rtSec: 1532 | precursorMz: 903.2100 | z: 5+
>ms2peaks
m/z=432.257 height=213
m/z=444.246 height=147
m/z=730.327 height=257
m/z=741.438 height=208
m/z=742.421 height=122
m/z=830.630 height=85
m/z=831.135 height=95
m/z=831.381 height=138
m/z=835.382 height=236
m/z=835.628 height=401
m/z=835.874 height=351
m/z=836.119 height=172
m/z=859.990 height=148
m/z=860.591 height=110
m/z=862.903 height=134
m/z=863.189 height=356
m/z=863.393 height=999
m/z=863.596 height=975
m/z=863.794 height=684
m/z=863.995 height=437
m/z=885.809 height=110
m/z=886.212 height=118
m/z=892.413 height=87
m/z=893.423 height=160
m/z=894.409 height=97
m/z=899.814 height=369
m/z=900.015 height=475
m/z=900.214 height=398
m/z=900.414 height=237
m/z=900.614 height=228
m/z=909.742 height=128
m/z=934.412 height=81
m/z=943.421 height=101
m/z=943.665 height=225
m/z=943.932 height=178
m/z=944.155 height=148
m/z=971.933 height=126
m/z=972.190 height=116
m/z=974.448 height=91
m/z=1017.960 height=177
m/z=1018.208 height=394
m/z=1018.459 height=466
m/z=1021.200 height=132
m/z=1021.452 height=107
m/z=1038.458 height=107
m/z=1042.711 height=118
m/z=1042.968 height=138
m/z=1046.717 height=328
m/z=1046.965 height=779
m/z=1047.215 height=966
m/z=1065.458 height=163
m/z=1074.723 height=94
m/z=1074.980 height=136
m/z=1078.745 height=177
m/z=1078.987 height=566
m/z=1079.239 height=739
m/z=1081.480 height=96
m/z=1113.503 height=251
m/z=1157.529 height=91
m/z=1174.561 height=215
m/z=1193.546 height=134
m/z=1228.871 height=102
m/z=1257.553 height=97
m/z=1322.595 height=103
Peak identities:
* 432.26 = y3 +KER
* 934.41 = y7
* 1065.46 = y8 +M
* 1193.55 = y9 +K
* 1322.60 = y10 +E
* 730.33 = y11++ +H
* 909.74 = y22+++
* 1038.46 = y25+++ +QEE
* 1113.50 = y27+++ +PK
* 1257.55 = y31+++
* 863.19 = y36^5
* 885.81 = y37^5 +L
* 444.25 = b4
* 742.42 = b7 +GQI
* 1174.56 = b11
* 893.42 = b16++
* 1018.46 = b27+++
* 1157.53 = b11-NH3
* 899.81 = p-NH3^5
* 863.39 = y36^5 isotope
* 863.60 = y36^5 2nd isotope
* 863.79 = y36^5 3rd isotope
* 900.02 = p-NH3^5 isotope
* 900.21 = p-NH3^5 2nd isotope
* 900.41 = p-NH3^5 3rd isotope
Candidates, best first: {"SLKN(deam)GQISSEEPKQEEEREQGSDEISHHEKMEEEDKER": 0.85}
Chemical formula: C182H291N55O77S; Calculated mass: 4511.0267 Da; Precursor error: -2.9 ppm; Intensity explained: 45%; Protein's organism: Homo sapiens; Neutral mass: 4511.014 Da; Order not shown by the fragments: K3-N4, G5-I7, S8-E11, P12-K13, Q14-E16, E17-H27, E32-D35, K36-R38

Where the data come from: The sample originates from Homo sapiens. Recorded for this sample: material: saphenous vein tissue; clinical group: normal saphenous vein; extract: 4 M guanidine hydrochloride extract. Fragmentation method: HCD.